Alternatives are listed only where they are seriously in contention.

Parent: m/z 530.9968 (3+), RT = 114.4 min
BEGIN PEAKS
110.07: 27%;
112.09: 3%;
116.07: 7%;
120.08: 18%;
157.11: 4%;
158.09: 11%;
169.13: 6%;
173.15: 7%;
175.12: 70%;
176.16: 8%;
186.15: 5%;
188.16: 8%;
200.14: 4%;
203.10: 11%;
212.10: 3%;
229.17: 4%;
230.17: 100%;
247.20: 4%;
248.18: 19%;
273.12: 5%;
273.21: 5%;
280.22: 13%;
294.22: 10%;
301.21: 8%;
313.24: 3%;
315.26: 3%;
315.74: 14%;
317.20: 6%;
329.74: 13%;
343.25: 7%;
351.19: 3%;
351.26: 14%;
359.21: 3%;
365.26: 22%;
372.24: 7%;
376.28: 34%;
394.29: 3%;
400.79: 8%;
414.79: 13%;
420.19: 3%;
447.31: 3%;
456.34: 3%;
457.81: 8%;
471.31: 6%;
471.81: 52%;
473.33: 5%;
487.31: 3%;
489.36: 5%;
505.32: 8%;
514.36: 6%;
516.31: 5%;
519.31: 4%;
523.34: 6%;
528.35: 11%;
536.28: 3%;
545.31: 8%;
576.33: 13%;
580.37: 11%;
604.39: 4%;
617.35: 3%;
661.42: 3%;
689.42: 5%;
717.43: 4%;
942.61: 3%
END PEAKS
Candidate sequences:
#1 [+229.1629]-K[+229.1629]AAVNIVFDR 99%
Modified residues: a TMT 6/10/11-plex tag on the N-terminus and a TMT 6/10/11-plex tag on K1
Chemical formula: C67[13C]8H125N17[15N]2O18
Theoretical neutral mass: 1589.9659 Da
Precursor error: +1.7 ppm
Share of listed intensity explained: 49%
Bonds covered: 7 of 9
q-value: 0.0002
From protein: Rhodanese domain-containing protein (EMIHUDRAFT_436846, R1E040)
Taxon: Emiliania huxleyi
Order not shown by the fragments: V7-D9
Peaks accounted for: 175.12 (y1), 536.28 (y4), 294.22 (b1^2+), 329.74 (b2^2+), 365.26 (b3^2+), 414.79 (b4^2+), 942.61 (b5), 471.81 (b5^2+), 528.35 (b6^2+), 157.11 (y1-H2O), 158.09 (y1-NH3), 273.12 (y2-NH3), 420.19 (y3-NH3), 112.09 (Imm-R-NH3), 120.08 (Imm-F), 230.17 (tag ion)
Further peaks fit a co-eluting peptide: [+229.1629]-AAFGLANHGFK[+229.1629], 3+, precursor 530.98. Ions: 372.24 (b2), 376.28 (y1), 519.31 (b3), 523.34 (y2), 576.33 (b4), 580.37 (y3), 689.42 (b5), 717.43 (y4)

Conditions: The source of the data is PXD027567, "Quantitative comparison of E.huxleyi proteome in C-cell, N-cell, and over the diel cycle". Organism: Emiliania huxleyi. Quantitative TMT proteomics of whole-cell Emiliania huxleyi proteome over a 24 hour light/dark cycle, and comparing calcifying C-cells with non-calcifying N-cells. The design samples time points across the diel cycle. Peptides were generated by digestion with trypsin. MS2 spectra: HCD, acquired on Q Exactive HF.